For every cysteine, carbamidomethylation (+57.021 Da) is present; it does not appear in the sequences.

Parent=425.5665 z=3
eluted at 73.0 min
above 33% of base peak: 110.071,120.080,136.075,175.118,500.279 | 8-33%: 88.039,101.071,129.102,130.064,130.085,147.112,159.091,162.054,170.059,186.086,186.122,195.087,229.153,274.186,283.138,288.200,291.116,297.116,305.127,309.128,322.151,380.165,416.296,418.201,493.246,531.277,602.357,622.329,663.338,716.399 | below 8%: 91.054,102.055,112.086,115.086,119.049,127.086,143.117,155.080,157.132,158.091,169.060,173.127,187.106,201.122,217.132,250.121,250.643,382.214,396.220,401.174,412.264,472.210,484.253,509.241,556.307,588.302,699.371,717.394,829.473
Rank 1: FP(ox)GQLNADLRK 0.65
Measured neutral mass: 1273.678 Da
Interpreted peaks:
- y1+, 147.11
- y3+, 416.30
- y5+, 602.36
- y6+, 716.40
- y1-H2O+, 129.10
- y1-NH3+, 130.09
- y6-NH3+, 699.37
- imm D, 88.04
- imm Q, 101.07
- imm R-NH3, 112.09
- imm F, 120.08

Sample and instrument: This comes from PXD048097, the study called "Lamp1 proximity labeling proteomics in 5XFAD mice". Organism of origin: Mus musculus. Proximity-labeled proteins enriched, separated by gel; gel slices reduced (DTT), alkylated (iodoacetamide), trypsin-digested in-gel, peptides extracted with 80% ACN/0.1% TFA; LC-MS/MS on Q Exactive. Conditions of this sample: treatment: proximity labeling with Lamp1 bait. The digest was prepared with trypsin. MS instrument: Q Exactive | fragmentation: HCD.